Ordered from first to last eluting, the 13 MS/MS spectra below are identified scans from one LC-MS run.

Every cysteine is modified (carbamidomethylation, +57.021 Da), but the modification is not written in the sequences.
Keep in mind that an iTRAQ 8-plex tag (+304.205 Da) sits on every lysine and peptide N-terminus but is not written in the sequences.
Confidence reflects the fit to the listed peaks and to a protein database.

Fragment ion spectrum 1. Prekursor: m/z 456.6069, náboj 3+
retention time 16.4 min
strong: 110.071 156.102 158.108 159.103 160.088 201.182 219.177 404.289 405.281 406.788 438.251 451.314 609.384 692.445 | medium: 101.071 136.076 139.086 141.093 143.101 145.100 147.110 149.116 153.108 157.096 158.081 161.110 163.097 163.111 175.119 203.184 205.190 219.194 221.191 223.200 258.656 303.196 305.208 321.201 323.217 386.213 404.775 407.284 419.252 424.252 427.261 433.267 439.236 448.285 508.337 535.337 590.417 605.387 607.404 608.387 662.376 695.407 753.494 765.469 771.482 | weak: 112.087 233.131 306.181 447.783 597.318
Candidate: QTQTPGK (good, 90%)
Annotation:
ion	m/z
Q immonium	101.071
y3^2+	303.196
tag ion	305.208
b1	433.267
y1	451.314
y2	508.337
y3	605.387
b3	662.376

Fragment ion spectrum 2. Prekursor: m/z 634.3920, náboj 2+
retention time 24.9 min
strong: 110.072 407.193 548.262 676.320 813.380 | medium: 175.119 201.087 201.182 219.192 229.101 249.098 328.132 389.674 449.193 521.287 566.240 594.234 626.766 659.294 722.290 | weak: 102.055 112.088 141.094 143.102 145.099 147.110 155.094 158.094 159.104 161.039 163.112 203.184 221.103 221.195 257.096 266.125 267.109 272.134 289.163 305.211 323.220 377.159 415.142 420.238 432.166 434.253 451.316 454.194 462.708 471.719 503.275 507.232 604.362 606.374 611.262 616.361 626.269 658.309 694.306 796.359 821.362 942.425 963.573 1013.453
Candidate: EGIGGVK (good, 85%)
Annotation:
ion	m/z
E immonium	102.055
tag ion	305.211
b1	434.253
y1	451.316
b3	604.362

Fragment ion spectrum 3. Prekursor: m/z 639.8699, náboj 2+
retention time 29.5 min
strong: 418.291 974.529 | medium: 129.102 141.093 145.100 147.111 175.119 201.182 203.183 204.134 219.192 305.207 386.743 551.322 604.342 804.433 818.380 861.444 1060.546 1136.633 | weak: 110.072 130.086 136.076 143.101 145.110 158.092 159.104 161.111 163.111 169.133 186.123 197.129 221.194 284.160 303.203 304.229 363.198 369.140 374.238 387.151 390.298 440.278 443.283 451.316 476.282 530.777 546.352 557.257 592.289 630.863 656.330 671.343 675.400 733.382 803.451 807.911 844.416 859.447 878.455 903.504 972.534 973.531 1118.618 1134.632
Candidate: IQEQLTSR (firm, 99%)
Annotation:
ion	m/z
y1-17	158.092
y1	175.119
y3	363.198
a1	390.298
b1	418.291
y4	476.282
b2	546.352
y5	604.342
p-18^2+	630.863
b3	675.400
y6	733.382
b4	803.451
y7-17	844.416
y7	861.444

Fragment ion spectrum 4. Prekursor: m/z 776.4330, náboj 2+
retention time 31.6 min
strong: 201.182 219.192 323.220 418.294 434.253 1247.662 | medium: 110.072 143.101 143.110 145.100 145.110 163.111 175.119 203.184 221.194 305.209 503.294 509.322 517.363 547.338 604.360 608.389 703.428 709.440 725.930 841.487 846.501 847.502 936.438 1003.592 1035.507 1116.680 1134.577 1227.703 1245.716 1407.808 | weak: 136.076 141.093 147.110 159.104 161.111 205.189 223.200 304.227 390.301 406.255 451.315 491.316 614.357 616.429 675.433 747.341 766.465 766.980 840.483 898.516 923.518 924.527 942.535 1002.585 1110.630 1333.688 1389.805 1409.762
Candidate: LVVSGSSDNTIR (good, 90%)
Annotation:
ion	m/z
y1	175.119
a1	390.301
b1	418.294
y4	503.294
b2	517.363
b3	616.429
y9	936.438
y10	1035.507
y11	1134.577

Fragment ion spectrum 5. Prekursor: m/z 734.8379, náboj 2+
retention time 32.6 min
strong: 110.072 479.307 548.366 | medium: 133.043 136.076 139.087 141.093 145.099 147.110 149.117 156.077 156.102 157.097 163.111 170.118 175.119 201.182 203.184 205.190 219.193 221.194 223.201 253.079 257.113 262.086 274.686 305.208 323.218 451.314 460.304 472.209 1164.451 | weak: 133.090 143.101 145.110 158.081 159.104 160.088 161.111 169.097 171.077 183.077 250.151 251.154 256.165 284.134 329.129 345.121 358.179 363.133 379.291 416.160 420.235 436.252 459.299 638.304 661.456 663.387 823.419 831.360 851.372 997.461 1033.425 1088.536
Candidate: MSDLMDHCR (good, 95%)
Annotation:
ion	m/z
H immonium	110.072
C(cam) immonium	133.043
y1	175.119
b1	436.252
y3	472.209
b3	638.304
y6	831.360
b6	997.461
y8	1033.425

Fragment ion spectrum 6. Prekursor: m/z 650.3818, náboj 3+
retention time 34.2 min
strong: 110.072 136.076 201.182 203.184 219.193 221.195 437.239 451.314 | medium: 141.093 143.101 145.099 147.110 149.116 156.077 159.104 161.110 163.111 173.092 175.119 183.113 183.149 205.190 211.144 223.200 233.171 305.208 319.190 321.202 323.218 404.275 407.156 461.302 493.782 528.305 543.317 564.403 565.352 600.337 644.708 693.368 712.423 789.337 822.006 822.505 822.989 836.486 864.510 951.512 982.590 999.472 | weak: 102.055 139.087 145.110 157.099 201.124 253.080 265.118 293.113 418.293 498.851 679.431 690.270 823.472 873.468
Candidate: ARPEDIVNADLK (firm, 99%)
Annotation:
ion	m/z
E immonium	102.055
b5^2+	437.239
y1	451.314
b6^2+	493.782
b7^2+	543.317
y2	564.403
b8^2+	600.337
p-17^3+	644.708
y3	679.431
b10^2+	693.368
y5	864.510
b5	873.468

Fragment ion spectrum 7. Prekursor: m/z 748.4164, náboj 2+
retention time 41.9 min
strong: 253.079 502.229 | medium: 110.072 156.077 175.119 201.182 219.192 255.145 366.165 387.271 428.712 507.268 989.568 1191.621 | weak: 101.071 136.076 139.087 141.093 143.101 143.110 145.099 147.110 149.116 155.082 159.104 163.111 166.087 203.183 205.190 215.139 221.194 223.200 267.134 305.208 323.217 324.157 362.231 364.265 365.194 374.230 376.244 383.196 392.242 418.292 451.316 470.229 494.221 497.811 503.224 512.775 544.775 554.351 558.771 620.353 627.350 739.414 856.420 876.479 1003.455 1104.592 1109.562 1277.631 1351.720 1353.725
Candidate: SDISSISDIVR (good, 90%)
Annotation:
ion	m/z
y1	175.119
y3	387.271
b1	392.242
b2	507.268
b3	620.353
p-18^2+	739.414
y8	876.479
y9	989.568
y10	1104.592
b8	1109.562

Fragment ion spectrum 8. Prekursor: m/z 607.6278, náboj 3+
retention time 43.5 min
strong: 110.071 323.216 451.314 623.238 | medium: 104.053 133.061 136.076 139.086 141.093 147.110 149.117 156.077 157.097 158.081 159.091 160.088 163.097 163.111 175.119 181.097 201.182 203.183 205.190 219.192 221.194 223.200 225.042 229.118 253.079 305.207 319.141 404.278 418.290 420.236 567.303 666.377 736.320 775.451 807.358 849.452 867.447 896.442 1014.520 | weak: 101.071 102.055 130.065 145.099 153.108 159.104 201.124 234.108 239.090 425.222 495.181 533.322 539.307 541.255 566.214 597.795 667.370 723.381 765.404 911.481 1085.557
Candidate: DFVGSGFAIGACCR (firm, 99%)
Annotation:
ion	m/z
y1	175.119
b1	420.236
y3	495.181
a2	539.307
y4	566.214
b2	567.303
y5	623.238
b3	666.377
y6	736.320
y7	807.358
b6-18	849.452
b6	867.447
b7	1014.520
b8	1085.557

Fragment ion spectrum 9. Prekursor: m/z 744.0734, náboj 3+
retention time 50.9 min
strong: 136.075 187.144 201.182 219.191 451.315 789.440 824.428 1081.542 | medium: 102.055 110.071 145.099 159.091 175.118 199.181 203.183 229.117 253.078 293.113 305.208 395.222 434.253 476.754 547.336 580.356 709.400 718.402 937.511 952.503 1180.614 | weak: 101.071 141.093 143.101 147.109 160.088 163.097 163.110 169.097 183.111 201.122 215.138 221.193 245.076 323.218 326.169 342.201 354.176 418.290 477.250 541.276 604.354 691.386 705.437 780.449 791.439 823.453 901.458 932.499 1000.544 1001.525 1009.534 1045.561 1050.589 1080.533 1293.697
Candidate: ELGNAYEVLIDEEK (firm, 99%)
Annotation:
ion	m/z
E immonium	102.055
Y immonium	136.075
int EV-28	201.122
int EV	229.117
int DE	245.076
int YE	293.113
int EVL	342.201
b1	434.253
y1	451.315
b2	547.336
y2	580.356
b3	604.354
y3-18	691.386
y3	709.400
b4	718.402
b5	789.440
y4	824.428
y5	937.511
b6	952.503
y6	1050.589
b7	1081.542
b8	1180.614
b9	1293.697

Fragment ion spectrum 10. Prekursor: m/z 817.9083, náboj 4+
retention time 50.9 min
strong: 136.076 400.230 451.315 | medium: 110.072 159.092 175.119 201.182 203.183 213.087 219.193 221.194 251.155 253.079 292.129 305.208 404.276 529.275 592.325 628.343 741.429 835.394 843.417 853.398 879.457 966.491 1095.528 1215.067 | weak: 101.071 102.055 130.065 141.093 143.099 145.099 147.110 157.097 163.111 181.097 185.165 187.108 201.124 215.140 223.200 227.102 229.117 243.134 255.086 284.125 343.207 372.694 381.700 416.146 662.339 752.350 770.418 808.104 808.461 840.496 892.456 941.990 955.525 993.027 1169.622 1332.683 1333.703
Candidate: GTECTLEYQVVTGGHYDVDVLVEGPAR (firm, 99%)
Annotation:
ion	m/z
Q immonium	101.071
E immonium	102.055
H immonium	110.072
Y immonium	136.076
y1	175.119
int VT	201.124
int TL	215.140
int VE	229.117
int LE	243.134
int EGP	284.125
int YQ	292.129
y3	343.207
y4	400.230
y5	529.275
b3	592.325
y6	628.343
y7	741.429
b4	752.350
b5-18	835.394
y8	840.496
b5	853.398
y17^2+	892.456
y18^2+	941.990
y9	955.525
b6	966.491
b7	1095.528
y11	1169.622
b19^2+	1215.067
y12	1332.683

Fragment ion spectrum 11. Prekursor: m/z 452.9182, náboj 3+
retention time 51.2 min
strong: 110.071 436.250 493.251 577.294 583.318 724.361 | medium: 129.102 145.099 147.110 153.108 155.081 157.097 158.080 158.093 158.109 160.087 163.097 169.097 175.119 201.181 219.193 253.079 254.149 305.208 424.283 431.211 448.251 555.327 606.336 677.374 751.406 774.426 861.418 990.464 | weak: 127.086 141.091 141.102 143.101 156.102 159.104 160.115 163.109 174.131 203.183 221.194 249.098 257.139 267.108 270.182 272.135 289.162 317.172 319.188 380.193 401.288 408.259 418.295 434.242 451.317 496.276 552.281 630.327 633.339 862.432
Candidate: MFPALGFGGR (firm, 99%)
Annotation:
ion	m/z
y1-17	158.093
y1	175.119
y3-17	272.135
y3	289.162
a1	408.259
b1	436.250
y5	493.251
a2	555.327
b2	583.318
y6	606.336
y7	677.374
b4	751.406
y8	774.426

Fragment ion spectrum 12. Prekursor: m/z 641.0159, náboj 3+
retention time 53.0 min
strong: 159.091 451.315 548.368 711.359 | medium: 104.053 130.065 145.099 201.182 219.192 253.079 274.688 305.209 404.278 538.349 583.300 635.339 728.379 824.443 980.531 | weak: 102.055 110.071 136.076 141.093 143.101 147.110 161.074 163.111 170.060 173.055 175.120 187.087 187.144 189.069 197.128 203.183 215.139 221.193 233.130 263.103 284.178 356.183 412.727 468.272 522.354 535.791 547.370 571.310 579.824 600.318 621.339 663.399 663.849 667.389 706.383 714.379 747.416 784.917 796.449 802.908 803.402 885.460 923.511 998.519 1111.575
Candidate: YDQLVGMFDPK (firm, 99%)
Annotation:
ion	m/z
M immonium	104.053
Y immonium	136.076
int GM-28	161.074
int GM	189.069
int FD	263.103
y2^2+	274.688
tag ion	305.209
y1	451.315
b1	468.272
y2	548.368
b2	583.300
p-17^3+	635.339
y3	663.399
b3	711.359
a4	796.449
b4	824.443
b5	923.511
b6	980.531
y6	998.519
b7	1111.575

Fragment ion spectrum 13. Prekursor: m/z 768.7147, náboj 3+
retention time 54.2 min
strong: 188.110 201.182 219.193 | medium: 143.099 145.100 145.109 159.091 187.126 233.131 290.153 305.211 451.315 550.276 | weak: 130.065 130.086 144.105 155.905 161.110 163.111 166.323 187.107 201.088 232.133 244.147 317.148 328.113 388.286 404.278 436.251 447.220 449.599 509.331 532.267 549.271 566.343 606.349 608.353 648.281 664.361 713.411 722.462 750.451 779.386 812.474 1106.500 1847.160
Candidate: MEVDPDDWAEVFDK (good, 90%)
Annotation:
ion	m/z
W immonium	159.091
tag ion	305.211
b1	436.251
y1	451.315
y2	566.343
b3	664.361
y3	713.411
b4	779.386
y4	812.474
b7	1106.500

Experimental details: Source organism: Penaeus vannamei. Sample details: material: hepatopancreas; treatment: white spot syndrome virus infection; time: 12 h post infection. The digestion used trypsin. The spectra were recorded on Q Exactive HF.